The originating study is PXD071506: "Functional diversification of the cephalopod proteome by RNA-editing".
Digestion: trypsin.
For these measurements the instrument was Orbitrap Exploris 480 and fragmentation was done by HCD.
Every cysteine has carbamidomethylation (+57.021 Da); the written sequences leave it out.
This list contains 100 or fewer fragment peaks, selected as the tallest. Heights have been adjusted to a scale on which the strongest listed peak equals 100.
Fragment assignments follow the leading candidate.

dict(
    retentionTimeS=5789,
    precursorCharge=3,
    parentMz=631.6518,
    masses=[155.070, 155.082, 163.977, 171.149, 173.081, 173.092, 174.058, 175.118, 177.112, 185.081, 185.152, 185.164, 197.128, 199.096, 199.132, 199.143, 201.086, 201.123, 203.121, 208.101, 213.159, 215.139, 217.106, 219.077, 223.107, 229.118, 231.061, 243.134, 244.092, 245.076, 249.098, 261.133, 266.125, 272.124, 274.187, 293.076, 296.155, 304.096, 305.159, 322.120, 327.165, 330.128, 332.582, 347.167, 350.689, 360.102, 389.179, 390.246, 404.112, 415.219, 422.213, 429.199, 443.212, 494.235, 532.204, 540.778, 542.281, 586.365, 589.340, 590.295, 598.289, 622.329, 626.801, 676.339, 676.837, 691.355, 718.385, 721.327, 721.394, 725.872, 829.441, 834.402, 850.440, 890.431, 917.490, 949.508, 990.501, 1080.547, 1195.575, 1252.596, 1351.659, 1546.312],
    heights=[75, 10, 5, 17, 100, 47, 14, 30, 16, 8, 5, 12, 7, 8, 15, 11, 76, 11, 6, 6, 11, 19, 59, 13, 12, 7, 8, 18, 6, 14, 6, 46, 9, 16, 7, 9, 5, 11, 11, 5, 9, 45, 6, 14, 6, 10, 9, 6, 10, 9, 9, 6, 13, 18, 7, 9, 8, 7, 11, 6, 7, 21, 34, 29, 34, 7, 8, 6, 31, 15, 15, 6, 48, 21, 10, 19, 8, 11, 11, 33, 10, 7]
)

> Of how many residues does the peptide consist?
Length: 17 residues.

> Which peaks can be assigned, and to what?
173.092 a2; 175.118 y1; 201.086 b2; 272.124 internal-VGD; 304.096 internal-GDM; 330.128 b3; 347.167 y3; 415.219 a4; 443.212 b4; 494.235 y4; 540.778 y9²⁺; 542.281 b5; 598.289 y10²⁺; 622.329 y5; 626.801 y11²⁺; 676.339 y12²⁺; 676.837 y12²⁺ 13C; 691.355 b13-H2O²⁺; 721.394 y6; 725.872 y13²⁺; 850.440 y7; 949.508 y8; 1080.547 y9; 1195.575 y10; 1252.596 y11; 1351.659 y12

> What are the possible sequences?
AEELVVGDMVEVKFGDR
Match confidence: 99%
Could also be: none close

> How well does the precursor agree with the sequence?
A theoretical m/z of 631.6523 puts the error at -0.7 ppm.

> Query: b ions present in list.
b2, b3, b4 and b5.